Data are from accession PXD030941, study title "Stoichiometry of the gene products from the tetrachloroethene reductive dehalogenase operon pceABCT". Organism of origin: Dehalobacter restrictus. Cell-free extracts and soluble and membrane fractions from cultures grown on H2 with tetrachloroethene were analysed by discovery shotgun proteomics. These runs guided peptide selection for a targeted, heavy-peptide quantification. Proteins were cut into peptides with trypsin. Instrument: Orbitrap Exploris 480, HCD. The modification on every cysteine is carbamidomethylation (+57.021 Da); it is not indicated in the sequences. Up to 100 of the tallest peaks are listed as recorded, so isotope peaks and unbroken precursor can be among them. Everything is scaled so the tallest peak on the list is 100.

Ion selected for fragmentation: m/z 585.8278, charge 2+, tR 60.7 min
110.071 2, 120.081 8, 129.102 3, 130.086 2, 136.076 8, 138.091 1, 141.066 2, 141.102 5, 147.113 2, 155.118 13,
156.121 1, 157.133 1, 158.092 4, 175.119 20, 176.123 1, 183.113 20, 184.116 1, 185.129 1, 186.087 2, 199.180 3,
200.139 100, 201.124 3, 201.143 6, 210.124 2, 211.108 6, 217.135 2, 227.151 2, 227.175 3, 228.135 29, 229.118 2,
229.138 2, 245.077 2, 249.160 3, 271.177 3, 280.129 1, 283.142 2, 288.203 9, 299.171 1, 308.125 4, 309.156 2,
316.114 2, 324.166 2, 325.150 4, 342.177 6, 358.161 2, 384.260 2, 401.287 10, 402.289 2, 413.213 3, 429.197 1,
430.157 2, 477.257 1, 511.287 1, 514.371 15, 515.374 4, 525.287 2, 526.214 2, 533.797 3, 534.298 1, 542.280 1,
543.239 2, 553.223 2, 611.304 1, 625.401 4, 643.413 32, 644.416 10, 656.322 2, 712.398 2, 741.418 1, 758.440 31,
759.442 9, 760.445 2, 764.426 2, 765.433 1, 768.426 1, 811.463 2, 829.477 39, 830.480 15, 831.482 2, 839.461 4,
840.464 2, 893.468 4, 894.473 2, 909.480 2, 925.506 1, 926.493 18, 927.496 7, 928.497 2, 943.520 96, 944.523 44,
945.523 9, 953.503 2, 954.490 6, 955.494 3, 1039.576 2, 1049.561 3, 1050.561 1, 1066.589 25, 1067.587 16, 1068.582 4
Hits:
  NLNADELLIR (very high, 99%)
Modifications: none
Calculated mass: 1169.6404 Da
Error: +0.5 ppm
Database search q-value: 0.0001
Organism: Dehalobacter restrictus
Precursor neutral mass: 1169.641 Da
Annotation: 175.119 y1 | 288.203 y2 | 401.287 y3 | 514.371 y4 | 643.413 y5 | 758.440 y6 | 829.477 y7 | 943.520 y8 | 228.135 b2 | 342.177 b3 | 413.213 b4 | 158.092 y1-NH3 | 271.177 y2-NH3 | 384.260 y3-NH3 | 625.401 y5-H2O | 741.418 y6-NH3 | 811.463 y7-H2O | 925.506 y8-H2O | 926.493 y8-NH3 | 1039.576 y9-NH3 | 210.124 b2-H2O | 211.108 b2-NH3 | 324.166 b3-H2O | 325.150 b3-NH3 | 200.139 a2 | 186.087 int. NA | 199.180 int. LL-CO | 227.175 int. LL | 245.077 int. DE | 299.171 int. LNA | 316.114 int. ADE | 358.161 int. DEL | 429.197 int. ADEL | 430.157 int. NADE | 176.123 y1 13C | 201.143 a2 13C | 229.138 b2 13C | 402.289 y3 13C | 515.374 y4 13C | 644.416 y5 13C | 759.442 y6 13C | 760.445 y6 13C2 | 830.480 y7 13C | 831.482 y7 13C2 | 927.496 y8-NH3 13C | 928.497 y8-NH3 13C2 | 944.523 y8 13C | 945.523 y8 13C2